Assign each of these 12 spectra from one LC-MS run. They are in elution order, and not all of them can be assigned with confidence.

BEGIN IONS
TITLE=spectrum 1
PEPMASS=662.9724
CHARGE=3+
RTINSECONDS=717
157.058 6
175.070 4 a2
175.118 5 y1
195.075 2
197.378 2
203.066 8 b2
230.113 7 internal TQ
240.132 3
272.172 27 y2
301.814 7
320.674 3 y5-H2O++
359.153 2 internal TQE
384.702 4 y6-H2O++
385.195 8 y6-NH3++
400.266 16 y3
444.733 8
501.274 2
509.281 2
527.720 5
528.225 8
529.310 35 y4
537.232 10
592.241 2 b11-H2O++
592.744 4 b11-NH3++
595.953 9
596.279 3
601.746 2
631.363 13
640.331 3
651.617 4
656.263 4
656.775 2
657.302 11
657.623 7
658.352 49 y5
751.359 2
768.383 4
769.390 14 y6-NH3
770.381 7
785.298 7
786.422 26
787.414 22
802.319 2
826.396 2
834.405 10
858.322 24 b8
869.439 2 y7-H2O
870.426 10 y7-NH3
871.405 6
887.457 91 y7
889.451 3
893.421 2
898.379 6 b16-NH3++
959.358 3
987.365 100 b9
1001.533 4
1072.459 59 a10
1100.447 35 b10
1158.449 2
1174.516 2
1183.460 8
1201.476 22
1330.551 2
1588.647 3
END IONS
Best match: SDADRDTD[-18.0106]EITQEEKPR
Confidence in the match: 30%
Other contenders: SDAD[-18.0106]RDTDEITQEEKPR, 25%; SDADRD[-18.0106]TDEITQEEKPR, 25%; SDADRDT[-18.0106]DEITQEEKPR, 5%
The doubt is over which residue is modified.
From protein: RRM domain-containing protein (SMACR_00702, A0A8S8ZWS9)
Residues: 88-104
Neutral mass: 1985.895 Da

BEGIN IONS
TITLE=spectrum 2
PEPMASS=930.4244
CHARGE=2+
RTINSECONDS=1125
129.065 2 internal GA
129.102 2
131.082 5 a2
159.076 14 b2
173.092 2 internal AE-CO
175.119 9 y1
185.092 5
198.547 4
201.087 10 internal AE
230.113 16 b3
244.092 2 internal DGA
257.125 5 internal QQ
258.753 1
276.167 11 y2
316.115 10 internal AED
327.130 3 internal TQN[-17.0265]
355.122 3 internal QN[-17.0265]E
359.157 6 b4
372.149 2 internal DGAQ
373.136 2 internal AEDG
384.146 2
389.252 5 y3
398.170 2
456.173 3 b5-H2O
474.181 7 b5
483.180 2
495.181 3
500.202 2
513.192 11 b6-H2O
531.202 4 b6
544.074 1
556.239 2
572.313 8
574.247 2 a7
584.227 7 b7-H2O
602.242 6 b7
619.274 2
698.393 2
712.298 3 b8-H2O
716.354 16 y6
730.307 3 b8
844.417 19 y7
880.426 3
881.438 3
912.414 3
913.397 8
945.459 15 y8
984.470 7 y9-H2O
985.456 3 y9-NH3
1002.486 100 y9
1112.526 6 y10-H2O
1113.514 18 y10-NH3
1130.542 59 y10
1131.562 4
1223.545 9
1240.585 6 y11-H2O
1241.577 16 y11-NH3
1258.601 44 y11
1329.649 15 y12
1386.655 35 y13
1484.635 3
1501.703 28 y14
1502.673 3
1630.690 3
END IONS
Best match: SAAEDGAQQGTQN[-17.0265]ETLTR
Confidence in the match: 70%
Neutral mass: 1858.834 Da

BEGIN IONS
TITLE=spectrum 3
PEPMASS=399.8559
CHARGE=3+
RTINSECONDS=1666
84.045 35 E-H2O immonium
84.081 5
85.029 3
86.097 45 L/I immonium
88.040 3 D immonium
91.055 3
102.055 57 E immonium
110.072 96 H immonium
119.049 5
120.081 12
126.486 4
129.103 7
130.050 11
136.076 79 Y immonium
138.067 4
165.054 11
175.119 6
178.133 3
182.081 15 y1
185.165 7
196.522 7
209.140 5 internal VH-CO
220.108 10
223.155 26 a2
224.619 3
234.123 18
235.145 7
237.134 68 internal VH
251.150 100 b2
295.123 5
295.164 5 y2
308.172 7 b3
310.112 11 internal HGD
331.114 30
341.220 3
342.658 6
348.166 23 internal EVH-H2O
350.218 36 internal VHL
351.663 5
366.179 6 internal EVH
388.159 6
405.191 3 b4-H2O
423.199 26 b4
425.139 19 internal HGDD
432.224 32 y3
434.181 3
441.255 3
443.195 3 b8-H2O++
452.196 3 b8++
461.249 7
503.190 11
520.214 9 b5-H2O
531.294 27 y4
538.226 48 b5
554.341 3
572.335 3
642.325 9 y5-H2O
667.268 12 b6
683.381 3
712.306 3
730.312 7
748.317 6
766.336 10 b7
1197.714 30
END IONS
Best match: LHGDDEVHLY
Confidence in the match: 99%
Precursor error: -0.3 ppm
From protein: Arginase (SMACR_03556, A0A8S9A3X1)
Residues: 95-104
Neutral mass: 1196.546 Da
Peptide ends: one end was not made by the enzyme

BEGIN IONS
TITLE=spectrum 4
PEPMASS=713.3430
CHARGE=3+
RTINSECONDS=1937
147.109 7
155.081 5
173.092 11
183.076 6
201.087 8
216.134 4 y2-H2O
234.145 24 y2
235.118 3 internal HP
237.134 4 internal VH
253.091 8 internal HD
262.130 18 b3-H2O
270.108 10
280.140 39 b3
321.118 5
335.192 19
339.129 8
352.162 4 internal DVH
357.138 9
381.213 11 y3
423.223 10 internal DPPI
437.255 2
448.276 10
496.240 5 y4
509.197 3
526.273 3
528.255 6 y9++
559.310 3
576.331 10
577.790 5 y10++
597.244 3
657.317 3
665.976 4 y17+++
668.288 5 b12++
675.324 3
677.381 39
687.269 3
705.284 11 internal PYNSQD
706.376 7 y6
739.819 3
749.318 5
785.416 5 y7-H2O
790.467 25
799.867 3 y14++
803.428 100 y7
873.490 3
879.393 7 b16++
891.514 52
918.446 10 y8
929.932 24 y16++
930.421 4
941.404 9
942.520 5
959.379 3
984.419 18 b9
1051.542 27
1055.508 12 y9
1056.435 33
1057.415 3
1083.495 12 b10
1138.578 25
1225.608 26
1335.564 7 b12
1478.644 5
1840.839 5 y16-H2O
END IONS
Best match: AAHPYNSQDVHDPPIDFSK
Confidence in the match: 90%
Precursor error: +9.7 ppm
From protein: Amine oxidase (SMACR_05665, A0A8S8ZLH3)
Residues: 700-718
Neutral mass: 2137.007 Da

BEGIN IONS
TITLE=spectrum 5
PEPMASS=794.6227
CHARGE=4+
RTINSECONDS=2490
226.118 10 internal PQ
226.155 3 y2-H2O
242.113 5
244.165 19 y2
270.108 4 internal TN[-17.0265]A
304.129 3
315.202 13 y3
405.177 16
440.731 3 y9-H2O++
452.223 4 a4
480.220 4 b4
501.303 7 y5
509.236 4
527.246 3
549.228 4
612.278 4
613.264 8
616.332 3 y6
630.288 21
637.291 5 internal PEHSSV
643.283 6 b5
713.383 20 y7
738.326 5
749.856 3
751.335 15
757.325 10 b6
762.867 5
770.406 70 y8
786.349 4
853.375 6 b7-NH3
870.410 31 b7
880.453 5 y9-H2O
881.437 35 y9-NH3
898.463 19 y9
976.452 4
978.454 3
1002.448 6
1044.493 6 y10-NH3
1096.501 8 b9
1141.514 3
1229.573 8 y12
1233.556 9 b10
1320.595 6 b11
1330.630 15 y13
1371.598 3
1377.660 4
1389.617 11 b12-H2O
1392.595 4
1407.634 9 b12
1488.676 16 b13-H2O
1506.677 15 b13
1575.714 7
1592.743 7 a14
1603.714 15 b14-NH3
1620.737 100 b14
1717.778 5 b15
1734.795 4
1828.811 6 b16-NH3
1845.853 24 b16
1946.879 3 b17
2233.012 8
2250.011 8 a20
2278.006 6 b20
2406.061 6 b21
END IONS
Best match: IDNHYNIPEHSSVNPQTN[-17.0265]AYQGPDSVAPK
Confidence in the match: 60%
Neutral mass: 3174.462 Da

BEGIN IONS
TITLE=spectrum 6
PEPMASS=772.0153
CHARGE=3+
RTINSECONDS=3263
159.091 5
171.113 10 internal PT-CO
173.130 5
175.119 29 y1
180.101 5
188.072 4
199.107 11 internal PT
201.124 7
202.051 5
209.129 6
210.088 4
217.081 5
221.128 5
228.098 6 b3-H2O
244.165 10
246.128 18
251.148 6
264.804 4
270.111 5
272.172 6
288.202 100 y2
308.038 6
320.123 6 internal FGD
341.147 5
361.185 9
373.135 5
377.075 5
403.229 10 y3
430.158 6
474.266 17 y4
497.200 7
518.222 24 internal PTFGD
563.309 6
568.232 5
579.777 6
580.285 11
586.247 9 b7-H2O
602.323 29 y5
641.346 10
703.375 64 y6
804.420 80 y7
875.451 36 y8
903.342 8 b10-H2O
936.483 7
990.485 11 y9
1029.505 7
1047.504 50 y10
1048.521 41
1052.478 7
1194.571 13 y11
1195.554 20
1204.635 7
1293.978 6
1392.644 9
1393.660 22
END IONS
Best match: GSTEGTAGEMPTFGDATTQADLR via the M+1 peak
Confidence in the match: 99%
From protein: Uncharacterized protein (SMACR_08291, A0A8S8ZN38)
Residues: 421-443
Neutral mass: 2313.024 Da (M+1 peak)

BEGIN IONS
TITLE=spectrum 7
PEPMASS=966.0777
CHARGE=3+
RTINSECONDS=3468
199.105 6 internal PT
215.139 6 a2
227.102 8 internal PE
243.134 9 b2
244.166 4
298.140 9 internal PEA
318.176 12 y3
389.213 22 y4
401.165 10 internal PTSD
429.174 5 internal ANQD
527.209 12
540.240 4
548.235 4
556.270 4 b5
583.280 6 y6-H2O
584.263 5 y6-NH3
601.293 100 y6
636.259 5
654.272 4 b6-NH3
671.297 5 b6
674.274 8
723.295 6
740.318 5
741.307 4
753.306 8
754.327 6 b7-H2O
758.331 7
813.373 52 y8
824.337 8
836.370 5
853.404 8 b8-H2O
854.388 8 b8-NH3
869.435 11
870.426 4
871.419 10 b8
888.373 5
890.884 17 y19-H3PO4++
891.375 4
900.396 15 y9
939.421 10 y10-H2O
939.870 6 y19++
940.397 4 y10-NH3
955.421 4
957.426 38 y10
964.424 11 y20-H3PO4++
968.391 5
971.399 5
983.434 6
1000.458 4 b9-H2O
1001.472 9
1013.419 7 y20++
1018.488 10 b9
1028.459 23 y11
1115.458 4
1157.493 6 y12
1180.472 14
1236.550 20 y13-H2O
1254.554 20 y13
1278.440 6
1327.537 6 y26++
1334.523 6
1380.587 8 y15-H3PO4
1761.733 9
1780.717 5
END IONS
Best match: IEANQDTVFPTSDGS[+79.9663]PEAGSPDPDAGNK
Confidence in the match: 85%
Other contenders: IEANQDTVFPTS[+79.9663]DGSPEAGSPDPDAGNK, 5%
The doubt is over which residue is modified.
Precursor error: +1.0 ppm
From protein: Peptidase A1 domain-containing protein (SMACR_07843, A0A8S8ZLD4)
Residues: 446-473
Neutral mass: 2895.211 Da

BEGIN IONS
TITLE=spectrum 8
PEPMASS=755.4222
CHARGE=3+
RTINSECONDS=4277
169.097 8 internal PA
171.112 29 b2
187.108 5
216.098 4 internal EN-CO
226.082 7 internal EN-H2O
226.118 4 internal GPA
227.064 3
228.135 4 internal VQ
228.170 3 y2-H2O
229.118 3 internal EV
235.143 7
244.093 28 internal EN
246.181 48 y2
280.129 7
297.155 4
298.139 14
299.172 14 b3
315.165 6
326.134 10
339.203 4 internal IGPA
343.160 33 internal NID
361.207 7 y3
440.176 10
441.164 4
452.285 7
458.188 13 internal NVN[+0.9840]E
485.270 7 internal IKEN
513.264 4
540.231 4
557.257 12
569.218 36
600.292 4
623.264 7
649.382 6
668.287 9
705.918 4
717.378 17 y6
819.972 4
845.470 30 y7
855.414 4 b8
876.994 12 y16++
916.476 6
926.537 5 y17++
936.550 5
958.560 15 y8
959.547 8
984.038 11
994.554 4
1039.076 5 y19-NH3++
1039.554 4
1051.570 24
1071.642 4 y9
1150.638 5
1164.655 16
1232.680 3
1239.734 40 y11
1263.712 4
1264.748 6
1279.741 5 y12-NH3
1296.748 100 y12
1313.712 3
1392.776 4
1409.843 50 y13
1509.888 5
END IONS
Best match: AVQNVN[+0.9840]EVIGPALIKENIDVK
Confidence in the match: 65%
Neutral mass: 2263.245 Da

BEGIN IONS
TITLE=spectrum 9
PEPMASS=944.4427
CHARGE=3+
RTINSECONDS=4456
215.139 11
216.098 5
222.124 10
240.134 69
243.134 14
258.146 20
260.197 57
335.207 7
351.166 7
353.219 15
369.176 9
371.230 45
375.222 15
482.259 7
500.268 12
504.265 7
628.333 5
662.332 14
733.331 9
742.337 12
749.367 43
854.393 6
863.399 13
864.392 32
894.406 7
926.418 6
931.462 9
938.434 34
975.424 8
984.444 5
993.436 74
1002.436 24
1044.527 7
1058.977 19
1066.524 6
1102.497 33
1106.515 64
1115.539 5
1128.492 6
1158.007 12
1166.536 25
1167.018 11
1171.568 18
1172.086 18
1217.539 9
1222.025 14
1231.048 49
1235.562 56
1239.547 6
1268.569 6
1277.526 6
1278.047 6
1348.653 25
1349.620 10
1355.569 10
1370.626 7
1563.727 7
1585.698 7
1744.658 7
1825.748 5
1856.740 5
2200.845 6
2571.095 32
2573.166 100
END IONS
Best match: none found
Neutral mass: 2830.306 Da

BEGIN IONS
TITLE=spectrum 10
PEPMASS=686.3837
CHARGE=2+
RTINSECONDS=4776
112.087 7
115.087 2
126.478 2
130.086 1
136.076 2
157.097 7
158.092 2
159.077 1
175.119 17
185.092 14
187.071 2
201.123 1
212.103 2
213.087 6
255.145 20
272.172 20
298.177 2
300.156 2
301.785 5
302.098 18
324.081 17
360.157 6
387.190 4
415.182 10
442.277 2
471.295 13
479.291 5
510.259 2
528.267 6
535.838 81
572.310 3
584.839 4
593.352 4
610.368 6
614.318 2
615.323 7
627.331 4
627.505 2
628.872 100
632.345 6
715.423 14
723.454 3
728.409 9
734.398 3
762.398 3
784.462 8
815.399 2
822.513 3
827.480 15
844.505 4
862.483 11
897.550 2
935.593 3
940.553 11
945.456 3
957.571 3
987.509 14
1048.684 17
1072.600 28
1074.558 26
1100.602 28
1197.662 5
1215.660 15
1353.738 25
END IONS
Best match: unassigned
Neutral mass: 1370.753 Da

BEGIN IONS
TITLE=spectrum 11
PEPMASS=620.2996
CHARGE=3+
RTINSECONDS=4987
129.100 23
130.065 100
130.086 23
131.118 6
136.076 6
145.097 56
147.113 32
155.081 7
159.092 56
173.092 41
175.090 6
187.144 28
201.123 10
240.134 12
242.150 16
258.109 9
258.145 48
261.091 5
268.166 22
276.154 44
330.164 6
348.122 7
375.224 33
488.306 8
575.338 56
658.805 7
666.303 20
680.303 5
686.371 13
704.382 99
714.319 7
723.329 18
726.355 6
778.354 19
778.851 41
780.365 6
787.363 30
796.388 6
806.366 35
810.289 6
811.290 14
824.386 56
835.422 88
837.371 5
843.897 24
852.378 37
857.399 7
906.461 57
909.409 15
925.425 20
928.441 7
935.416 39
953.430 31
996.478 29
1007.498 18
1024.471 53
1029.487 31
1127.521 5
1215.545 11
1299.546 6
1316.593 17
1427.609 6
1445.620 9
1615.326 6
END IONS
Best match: unidentified
Neutral mass: 1857.877 Da

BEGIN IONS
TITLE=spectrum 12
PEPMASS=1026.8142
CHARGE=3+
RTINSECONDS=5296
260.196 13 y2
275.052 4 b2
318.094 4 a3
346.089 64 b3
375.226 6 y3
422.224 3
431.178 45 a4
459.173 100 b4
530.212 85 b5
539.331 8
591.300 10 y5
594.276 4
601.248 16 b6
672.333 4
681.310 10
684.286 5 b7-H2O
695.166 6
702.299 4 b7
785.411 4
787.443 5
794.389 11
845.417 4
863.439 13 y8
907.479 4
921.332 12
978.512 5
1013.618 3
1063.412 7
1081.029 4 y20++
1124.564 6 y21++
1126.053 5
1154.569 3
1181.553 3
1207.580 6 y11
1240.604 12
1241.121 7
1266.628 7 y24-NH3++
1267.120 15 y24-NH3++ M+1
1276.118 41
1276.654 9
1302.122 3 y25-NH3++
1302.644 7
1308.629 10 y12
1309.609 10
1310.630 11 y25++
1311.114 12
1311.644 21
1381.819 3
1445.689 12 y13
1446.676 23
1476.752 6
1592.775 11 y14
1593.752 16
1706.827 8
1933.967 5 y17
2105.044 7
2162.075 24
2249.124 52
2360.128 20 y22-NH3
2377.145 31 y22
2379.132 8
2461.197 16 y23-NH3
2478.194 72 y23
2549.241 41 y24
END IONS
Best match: C[+39.9949]MALAATESGGIDLLFHTNTESGKTDDLK
Confidence in the match: 75%
Neutral mass: 3077.421 Da

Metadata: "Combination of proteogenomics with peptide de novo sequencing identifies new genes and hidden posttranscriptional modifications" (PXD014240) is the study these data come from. The sample analysed here came from Sordaria macrospora. The sample: strain: R19027 (wild type); genotype: wild type; genome: PRJNA391581; material: mycelium; time: 7 days; medium: BMM liquid medium; method: trypsin digestion, pH 8. Protease used: trypsin.